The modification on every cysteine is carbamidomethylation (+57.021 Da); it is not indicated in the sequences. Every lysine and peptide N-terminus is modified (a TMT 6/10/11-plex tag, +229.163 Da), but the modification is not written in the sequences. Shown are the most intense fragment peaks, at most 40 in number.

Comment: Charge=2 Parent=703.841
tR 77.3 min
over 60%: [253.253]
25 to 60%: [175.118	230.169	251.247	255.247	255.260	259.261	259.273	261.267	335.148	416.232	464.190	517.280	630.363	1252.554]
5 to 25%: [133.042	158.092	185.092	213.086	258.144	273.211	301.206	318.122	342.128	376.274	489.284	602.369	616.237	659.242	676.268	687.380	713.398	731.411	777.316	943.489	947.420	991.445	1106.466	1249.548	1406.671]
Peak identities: immonium C(cam) at 133.042; y1-NH3 at 158.092; y1 at 175.118; int. PD-CO at 185.092; int. PD at 213.086; cleaved tag at 230.169; a1 at 273.211; b1 at 301.206; y2-NH3 at 318.122; y2 at 335.148; int. PDE at 342.128; b2 at 416.232; y3 at 464.190; a3 at 489.284; b3 at 517.280; a4 at 602.369; b4 at 630.363; y5-NH3 at 659.242; y5 at 676.268; b5-H2O at 713.398; b5 at 731.411; y6 at 777.316; b7 at 943.489; y8 at 991.445; y9 at 1106.466; prec at 1406.671
Best candidate: ADTLTPDECR 0.99
Mods: only the fixed ones
Elemental formula: C54[13C]4H96N15[15N]O22S
Monoisotopic mass: 1405.6710 Da
Share of listed intensity explained: 55%
Backbone bonds with an ion: 8 of 9
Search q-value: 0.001
Protein's organism: Mytilus galloprovincialis
Measured neutral mass: 1405.667 Da

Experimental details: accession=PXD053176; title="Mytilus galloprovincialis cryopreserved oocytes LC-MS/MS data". Sample source (organism): Mytilus galloprovincialis. The sample: material: oocytes; multiplexed conditions: seawater control, DMSO 1.5 M, ethylene glycol 1.5 M, each cryoprotectant with flash freezing or monitored slow freezing; fraction: 1. Digested with trypsin. Instrument | LTQ Orbitrap Elite.